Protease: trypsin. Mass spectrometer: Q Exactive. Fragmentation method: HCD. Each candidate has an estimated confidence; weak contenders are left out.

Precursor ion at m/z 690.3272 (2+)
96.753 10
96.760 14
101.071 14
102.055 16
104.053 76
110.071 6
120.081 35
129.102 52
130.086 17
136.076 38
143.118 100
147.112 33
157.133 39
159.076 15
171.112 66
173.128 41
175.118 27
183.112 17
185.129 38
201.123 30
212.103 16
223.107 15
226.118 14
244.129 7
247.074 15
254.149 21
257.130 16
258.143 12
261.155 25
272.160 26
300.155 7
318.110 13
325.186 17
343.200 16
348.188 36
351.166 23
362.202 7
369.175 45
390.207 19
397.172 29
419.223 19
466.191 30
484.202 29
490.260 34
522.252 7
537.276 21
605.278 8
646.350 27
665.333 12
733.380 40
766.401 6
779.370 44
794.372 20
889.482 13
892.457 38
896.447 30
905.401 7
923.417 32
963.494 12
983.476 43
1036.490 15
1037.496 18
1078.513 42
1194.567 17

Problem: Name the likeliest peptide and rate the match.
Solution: [Gln->pyro-Glu]-QDGLSYSGVAASNK, near certain

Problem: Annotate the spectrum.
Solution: Imm-Q (101.071) | y(1)-H2O (129.102) | y(1)-NH3 (130.086) | Imm-Y (136.076) | y(1) (147.112) | y(2)-NH3 (244.129) | internal GLS (258.143) | y(2) (261.155) | y(3) (348.188) | a(4) (369.175) | b(4) (397.172) | y(4) (419.223) | b(5)-H2O (466.191) | b(5) (484.202) | y(5) (490.260) | y(7) (646.350) | y(8) (733.380) | y(9) (896.447) | y(10) (983.476)

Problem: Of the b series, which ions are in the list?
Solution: b4 and b5.